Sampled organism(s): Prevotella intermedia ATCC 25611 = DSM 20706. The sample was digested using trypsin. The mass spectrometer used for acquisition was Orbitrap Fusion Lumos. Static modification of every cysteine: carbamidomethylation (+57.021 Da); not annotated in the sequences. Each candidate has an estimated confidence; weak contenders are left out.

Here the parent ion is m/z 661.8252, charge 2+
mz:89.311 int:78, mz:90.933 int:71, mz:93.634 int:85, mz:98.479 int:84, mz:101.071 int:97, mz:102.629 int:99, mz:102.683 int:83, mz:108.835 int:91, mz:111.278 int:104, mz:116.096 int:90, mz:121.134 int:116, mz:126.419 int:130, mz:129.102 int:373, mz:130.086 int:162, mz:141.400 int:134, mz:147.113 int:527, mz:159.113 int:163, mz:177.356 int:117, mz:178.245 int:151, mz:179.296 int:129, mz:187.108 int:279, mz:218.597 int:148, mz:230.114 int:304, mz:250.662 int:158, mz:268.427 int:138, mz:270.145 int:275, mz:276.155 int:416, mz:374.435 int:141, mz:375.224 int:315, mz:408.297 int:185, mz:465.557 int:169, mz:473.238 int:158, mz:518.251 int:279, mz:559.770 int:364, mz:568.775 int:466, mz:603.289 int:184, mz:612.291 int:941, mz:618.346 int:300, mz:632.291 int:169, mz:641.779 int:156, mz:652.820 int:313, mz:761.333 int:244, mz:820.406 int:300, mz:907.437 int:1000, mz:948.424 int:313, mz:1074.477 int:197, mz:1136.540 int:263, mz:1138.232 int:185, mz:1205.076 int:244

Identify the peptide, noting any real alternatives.
VSTQSSDKDVEK, probability 99%

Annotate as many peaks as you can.
y1 (147.113), y2 (276.155), y3 (375.224), y5 (618.346), y7 (820.406), y8 (907.437), y9++ (518.251), y10 (1136.540), y10++ (568.775), y11++ (612.291), b2 (187.108), b9 (948.424), y1-H2O (129.102), y1-NH3 (130.086), y10-H2O++ (559.770), y11-H2O++ (603.289), b3-H2O (270.145), a2 (159.113), parent-H2O++ (652.820), TQ internal (230.114), imm. Q (101.071)

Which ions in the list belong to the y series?
y1, y2, y3, y5, y7, y8, y9, y10 and y11.

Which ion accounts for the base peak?
The signal at m/z 907.437 is annotated y8: the last 8 residues (SSDKDVEK), charge 1+.

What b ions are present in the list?
b2 and b9.

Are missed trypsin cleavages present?
Cleavage was missed after K8, for a total of 1.